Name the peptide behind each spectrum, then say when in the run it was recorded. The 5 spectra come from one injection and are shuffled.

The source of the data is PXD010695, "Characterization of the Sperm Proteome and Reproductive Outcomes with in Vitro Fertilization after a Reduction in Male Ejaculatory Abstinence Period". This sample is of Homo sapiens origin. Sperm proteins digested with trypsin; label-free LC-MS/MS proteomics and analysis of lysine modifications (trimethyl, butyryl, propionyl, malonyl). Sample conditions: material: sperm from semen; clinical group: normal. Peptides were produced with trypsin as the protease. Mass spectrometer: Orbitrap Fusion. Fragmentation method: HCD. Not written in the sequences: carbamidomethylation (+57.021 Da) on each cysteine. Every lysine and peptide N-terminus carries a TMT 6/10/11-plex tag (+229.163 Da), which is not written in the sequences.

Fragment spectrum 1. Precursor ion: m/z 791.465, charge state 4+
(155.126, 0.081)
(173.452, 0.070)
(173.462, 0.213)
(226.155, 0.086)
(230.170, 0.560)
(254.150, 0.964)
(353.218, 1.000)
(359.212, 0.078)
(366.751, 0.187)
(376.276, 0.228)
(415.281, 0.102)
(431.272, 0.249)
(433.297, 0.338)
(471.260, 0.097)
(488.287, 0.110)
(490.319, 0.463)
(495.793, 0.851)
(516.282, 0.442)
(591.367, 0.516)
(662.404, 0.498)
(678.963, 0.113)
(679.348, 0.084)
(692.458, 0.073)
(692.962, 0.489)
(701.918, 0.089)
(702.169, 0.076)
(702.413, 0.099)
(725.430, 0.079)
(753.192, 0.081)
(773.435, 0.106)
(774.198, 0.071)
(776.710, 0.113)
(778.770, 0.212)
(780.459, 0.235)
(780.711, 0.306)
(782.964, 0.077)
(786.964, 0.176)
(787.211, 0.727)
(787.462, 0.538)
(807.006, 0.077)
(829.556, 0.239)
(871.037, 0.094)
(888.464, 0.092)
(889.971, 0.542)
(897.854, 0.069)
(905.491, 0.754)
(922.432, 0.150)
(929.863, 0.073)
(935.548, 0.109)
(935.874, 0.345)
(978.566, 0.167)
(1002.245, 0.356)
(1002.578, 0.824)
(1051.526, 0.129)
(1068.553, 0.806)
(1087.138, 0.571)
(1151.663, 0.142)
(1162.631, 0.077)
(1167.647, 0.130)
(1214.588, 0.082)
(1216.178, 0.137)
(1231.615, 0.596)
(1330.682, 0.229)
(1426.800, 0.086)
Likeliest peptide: ELKPTKPMQFLGDEETVRK
Confidence: 99%
Annotation: {"230.17": "tag ion", "359.21": "b1", "366.75": "y4++", "376.28": "y1", "415.28": "b3++", "431.27": "y5++", "495.79": "y6++", "692.96": "b6++", "701.92": "y18++++", "702.17": "y18++++ isotope", "778.77": "y16+++", "786.96": "precursor-H2O++++", "787.21": "precursor-NH3++++", "787.46": "precursor-NH3++++ isotope", "807.01": "b8++", "829.56": "b3", "871.04": "b9++", "889.97": "y13++", "897.85": "y17+++", "929.86": "b18+++", "935.55": "y18+++", "1087.14": "b13++", "1151.66": "b14++", "1162.63": "y8", "1167.65": "y16++", "1216.18": "b15++"}
RT (min): 23.5

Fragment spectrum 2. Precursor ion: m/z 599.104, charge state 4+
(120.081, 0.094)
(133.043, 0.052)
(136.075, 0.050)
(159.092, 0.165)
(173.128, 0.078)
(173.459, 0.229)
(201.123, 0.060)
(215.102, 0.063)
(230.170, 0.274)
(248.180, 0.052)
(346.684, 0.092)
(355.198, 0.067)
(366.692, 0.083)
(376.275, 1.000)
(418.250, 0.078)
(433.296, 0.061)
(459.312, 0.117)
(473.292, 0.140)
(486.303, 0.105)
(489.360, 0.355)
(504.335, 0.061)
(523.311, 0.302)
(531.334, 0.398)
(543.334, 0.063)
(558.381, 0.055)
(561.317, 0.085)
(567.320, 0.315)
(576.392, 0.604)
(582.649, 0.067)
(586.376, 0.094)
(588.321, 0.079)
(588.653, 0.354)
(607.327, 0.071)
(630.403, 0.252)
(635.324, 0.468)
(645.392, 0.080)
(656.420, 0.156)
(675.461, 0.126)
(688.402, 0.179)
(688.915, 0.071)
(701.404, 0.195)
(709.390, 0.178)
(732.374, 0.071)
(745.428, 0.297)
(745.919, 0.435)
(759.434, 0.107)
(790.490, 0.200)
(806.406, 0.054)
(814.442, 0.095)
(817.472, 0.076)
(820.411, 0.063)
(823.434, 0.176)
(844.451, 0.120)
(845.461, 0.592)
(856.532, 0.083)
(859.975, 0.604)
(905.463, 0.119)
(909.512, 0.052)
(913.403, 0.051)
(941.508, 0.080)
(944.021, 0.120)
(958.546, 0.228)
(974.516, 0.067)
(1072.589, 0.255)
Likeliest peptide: STIVDCLKDLDVSIK
Confidence: 99%
Annotation: {"133.04": "imm(C(cam))", "173.13": "internal-SI-CO", "201.12": "internal-SI", "215.10": "internal-VD", "230.17": "tag ion", "376.28": "y1", "418.25": "b2", "473.29": "internal-KD", "489.36": "y2", "531.33": "b3", "558.38": "y3-H2O", "576.39": "y3", "586.38": "internal-LKD", "630.40": "b4", "675.46": "y4", "688.40": "b8++", "701.40": "internal-KDLD", "745.43": "b5", "745.92": "b9++", "790.49": "y5", "859.98": "b11++", "905.46": "b6", "909.51": "b12++", "944.02": "b13-H2O++"}
RT (min): 33.0

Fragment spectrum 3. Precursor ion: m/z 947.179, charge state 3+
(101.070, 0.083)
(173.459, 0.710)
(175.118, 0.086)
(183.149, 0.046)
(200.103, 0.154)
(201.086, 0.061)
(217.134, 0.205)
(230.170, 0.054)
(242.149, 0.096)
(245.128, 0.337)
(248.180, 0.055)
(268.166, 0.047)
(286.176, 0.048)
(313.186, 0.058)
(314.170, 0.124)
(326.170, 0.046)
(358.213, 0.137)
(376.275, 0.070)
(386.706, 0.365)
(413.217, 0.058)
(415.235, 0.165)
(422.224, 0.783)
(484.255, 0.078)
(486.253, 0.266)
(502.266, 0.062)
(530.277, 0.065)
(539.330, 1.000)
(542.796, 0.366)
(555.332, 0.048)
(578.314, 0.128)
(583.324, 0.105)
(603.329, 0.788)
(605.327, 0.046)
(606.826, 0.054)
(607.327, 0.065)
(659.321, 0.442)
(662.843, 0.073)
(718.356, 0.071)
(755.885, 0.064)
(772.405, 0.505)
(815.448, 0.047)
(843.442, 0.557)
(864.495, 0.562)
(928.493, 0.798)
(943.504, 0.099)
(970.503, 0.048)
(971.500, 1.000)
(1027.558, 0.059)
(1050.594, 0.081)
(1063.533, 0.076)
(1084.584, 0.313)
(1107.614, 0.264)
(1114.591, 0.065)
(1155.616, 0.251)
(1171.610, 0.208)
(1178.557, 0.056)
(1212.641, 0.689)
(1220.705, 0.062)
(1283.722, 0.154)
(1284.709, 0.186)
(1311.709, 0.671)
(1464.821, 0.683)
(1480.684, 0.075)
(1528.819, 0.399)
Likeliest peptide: GGGEELAQLAGVPFLGSVPLDPALM[Oxidation]R
Confidence: 99%
Annotation: {"101.07": "imm(Q)", "175.12": "y1", "200.10": "internal-AQ", "230.17": "tag ion", "242.15": "internal-QL", "245.13": "y4-NH3++", "313.19": "internal-LAQ", "314.17": "internal-ELA", "326.17": "internal-PLD", "358.21": "internal-PFL", "415.24": "internal-PFLG", "502.27": "internal-PFLGS", "530.28": "b4", "539.33": "y5-CH4SO", "603.33": "y5", "659.32": "b5", "718.36": "y6", "772.41": "b6", "815.45": "a7", "843.44": "b7", "864.50": "y8-CH4SO", "928.49": "y8", "943.50": "a8", "971.50": "b8", "1027.56": "y9", "1050.59": "y10-CH4SO", "1084.58": "b9", "1107.61": "y11-CH4SO", "1114.59": "y10", "1155.62": "b10", "1171.61": "y11", "1212.64": "b11", "1220.71": "y12-CH4SO", "1283.72": "a12", "1284.71": "y12", "1311.71": "b12", "1464.82": "y14-CH4SO", "1528.82": "y14"}
RT (min): 36.1

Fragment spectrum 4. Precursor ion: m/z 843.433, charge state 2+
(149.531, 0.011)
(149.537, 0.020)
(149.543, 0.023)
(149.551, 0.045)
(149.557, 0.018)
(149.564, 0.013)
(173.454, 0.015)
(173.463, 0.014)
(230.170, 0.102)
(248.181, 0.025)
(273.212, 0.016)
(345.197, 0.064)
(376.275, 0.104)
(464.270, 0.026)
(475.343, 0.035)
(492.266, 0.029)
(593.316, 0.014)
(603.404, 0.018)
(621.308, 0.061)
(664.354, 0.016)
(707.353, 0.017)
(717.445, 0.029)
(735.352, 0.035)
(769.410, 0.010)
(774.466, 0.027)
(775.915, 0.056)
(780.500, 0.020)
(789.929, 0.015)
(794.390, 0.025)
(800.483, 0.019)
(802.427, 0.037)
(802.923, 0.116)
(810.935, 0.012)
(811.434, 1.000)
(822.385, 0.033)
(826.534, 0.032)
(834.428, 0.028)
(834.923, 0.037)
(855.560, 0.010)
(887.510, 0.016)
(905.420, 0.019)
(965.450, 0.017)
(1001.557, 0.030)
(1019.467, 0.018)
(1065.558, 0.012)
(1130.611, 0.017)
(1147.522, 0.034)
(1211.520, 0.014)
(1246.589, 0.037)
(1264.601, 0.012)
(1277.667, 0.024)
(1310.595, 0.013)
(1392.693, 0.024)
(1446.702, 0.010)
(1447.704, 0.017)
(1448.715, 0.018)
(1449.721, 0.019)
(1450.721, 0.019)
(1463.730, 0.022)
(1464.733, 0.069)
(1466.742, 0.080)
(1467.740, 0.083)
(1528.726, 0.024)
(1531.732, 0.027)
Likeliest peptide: DFENSM[Oxidation]NQVK
Confidence: 99%
Annotation: {"230.17": "tag ion", "345.20": "b1", "376.28": "y1", "464.27": "a2", "475.34": "y2", "492.27": "b2", "593.32": "a3", "603.40": "y3", "621.31": "b3", "707.35": "a4", "717.45": "y4", "735.35": "b4", "794.39": "a5", "800.48": "y5-CH4SO", "811.43": "precursor-CH4SO++", "822.39": "b5", "834.43": "precursor-H2O++", "834.92": "precursor-NH3++", "887.51": "y6-CH4SO", "905.42": "b6-CH4SO", "1001.56": "y7-CH4SO", "1019.47": "b7-CH4SO", "1065.56": "y7", "1147.52": "b8-CH4SO", "1211.52": "b8", "1246.59": "b9-CH4SO", "1277.67": "y9-CH4SO", "1310.60": "b9"}
RT (min): 17.7

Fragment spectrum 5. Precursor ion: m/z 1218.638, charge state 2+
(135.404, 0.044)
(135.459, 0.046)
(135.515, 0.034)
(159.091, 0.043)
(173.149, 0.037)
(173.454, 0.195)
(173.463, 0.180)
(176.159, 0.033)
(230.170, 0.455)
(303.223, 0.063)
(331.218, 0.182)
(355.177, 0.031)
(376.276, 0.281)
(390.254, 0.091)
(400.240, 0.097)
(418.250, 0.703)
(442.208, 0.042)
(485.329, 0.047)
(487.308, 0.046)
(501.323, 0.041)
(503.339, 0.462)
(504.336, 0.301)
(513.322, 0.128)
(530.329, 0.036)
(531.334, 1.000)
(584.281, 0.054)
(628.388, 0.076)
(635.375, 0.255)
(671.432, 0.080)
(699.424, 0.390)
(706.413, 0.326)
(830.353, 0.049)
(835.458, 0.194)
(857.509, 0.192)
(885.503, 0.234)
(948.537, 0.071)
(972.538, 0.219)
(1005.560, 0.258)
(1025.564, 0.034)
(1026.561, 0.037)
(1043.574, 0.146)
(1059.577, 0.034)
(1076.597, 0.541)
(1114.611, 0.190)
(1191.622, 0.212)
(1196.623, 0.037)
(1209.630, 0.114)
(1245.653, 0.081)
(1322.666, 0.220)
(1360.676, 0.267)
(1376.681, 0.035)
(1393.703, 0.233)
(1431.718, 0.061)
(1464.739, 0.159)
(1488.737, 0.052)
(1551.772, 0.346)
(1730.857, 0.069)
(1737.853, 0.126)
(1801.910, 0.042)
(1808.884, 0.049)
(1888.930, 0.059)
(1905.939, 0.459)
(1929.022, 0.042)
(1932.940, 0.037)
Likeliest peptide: TSLPAWSAAMDAGLEAMQK
Confidence: 99%
Annotation: {"159.09": "imm(W)", "230.17": "tag ion", "303.22": "a1", "331.22": "b1", "355.18": "internal-PAW", "376.28": "y1", "390.25": "a2", "400.24": "b2-H2O", "418.25": "b2", "442.21": "internal-PAWS", "487.31": "y2-NH3", "503.34": "a3", "504.34": "y2", "513.32": "b3-H2O", "531.33": "b3", "584.28": "internal-PAWSAA", "628.39": "b4", "635.38": "y3", "671.43": "a5", "699.42": "b5", "706.41": "y4", "835.46": "y5", "857.51": "a6", "885.50": "b6", "948.54": "y6", "972.54": "b7", "1005.56": "y7", "1025.56": "b8-H2O", "1026.56": "b8-H2O isotope", "1043.57": "b8", "1059.58": "y8-NH3", "1076.60": "y8", "1114.61": "b9", "1191.62": "y9", "1209.63": "precursor-H2O++", "1245.65": "b10", "1322.67": "y10", "1360.68": "b11", "1376.68": "y11-NH3", "1393.70": "y11", "1431.72": "b12", "1464.74": "y12", "1488.74": "b13", "1551.77": "y13", "1730.86": "b15", "1737.85": "y14", "1801.91": "b16", "1808.88": "y15", "1888.93": "y16-NH3", "1905.94": "y16", "1932.94": "b17"}
RT (min): 35.7